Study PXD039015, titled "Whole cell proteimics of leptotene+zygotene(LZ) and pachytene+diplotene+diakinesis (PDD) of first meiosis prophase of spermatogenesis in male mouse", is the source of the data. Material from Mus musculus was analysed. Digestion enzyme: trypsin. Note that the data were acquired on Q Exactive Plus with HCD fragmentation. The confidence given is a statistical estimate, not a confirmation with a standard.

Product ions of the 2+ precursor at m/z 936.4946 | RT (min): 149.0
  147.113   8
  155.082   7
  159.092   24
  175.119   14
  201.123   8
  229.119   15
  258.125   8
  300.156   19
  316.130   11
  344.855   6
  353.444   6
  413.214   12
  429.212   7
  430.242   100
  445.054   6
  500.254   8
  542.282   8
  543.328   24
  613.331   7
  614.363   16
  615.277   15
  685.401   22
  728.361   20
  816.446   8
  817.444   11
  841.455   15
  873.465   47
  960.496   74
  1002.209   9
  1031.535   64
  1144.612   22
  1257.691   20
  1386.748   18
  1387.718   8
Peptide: DLAWELLASGMAALPGTR
Match probability: 99%
Modified residues: none
Calculated mass: 1870.9611 Da
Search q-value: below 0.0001
Neutral mass: 1870.975 Da
Order not shown by the fragments: D1-L2, P15-T17
Peak labels:
  147.113   8 ?
  155.082   7 PG internal
  159.092   24 imm. W
  175.119   14 y1
  201.123   8 a2
  229.119   15 b2
  258.125   8 AW internal
  300.156   19 b3
  316.130   11 WE internal
  344.855   6 ?
  353.444   6 ?
  413.214   12 y4-NH3
  429.212   7 WEL internal
  430.242   100 y4
  445.054   6 ?
  500.254   8 LAWE internal
  542.282   8 ?
  543.328   24 y5
  613.331   7 ?
  614.363   16 y6
  615.277   15 b5
  685.401   22 y7
  728.361   20 b6
  816.446   8 y8
  817.444   11 ?
  841.455   15 b7
  873.465   47 y9
  960.496   74 y10
  1002.209   9 ?
  1031.535   64 y11
  1144.612   22 y12
  1257.691   20 y13
  1386.748   18 y14
  1387.718   8 ?